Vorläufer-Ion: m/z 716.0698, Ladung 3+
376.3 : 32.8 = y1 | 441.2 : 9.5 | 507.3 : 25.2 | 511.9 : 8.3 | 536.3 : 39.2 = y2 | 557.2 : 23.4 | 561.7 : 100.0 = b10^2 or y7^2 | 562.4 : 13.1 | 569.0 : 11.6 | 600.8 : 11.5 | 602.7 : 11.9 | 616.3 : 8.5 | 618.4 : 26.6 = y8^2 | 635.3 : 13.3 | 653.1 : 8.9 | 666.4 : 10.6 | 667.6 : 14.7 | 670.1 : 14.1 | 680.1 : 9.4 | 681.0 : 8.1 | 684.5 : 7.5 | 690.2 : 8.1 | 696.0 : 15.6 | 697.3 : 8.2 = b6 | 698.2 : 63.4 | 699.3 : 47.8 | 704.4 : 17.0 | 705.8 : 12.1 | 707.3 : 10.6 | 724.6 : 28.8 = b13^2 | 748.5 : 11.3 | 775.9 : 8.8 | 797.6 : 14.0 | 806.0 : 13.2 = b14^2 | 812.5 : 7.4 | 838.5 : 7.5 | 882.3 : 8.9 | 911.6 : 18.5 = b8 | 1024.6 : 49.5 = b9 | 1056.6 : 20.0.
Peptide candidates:
#1 LGIVWQDVLPVNIYC(+57.02)K(+229.16) - secure
Elemental formula: C98[13C]4H161N22[15N]O25S | Theoretical neutral mass: 2145.1859 Da | Mass error: +0.8 ppm | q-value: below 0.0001 | Taxon: Homo sapiens | Precursor neutral mass: 2145.188 Da

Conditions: Species: Homo sapiens. Sample details: strain: SH-SY5Y; material: cell lysate; extract: streptavidin enrichment of probe-labelled proteins. The proteins were cleaved with trypsin. Instrument = Orbitrap Fusion Lumos; fragmentation = CID. Low-resolution MS/MS; allow 0.5 m/z on fragment masses.